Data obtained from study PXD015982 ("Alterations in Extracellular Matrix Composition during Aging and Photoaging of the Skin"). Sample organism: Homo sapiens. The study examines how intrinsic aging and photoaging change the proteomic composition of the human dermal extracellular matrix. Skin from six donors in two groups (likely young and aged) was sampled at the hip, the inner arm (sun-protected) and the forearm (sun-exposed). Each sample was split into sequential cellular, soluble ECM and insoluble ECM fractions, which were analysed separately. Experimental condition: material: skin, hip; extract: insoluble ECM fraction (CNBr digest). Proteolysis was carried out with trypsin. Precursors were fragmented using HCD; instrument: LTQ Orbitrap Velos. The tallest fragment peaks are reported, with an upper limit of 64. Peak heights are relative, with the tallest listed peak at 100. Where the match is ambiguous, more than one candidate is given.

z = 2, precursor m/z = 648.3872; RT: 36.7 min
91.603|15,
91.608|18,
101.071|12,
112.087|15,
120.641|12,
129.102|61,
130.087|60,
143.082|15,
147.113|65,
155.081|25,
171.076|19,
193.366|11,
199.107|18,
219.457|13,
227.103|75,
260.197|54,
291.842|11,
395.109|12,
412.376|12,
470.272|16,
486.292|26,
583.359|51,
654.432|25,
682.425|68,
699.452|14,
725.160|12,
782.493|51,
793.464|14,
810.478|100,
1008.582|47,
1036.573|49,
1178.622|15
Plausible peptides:
* RAELIVQPELK (prob. 0.99)
PTMs: none; Monoisotopic mass: 1294.7609 Da; Mass error: -0.8 ppm; Matched intensity: 78%; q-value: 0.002; Organism: Homo sapiens; Observed mass: 1294.760 Da
Interpreted peaks:
m/z 147.113: y1
m/z 260.197: y2
m/z 486.292: y4
m/z 470.272: b4
m/z 583.359: b5
m/z 682.425: b6
m/z 810.478: b7
m/z 1036.573: b9
m/z 129.102: y1-18
m/z 130.087: y1-17
m/z 654.432: a6
m/z 782.493: a7
m/z 1008.582: a9
m/z 199.107: int. PE-28
m/z 227.103: int. PE
m/z 101.071: imm. Q
m/z 112.087: imm. R-17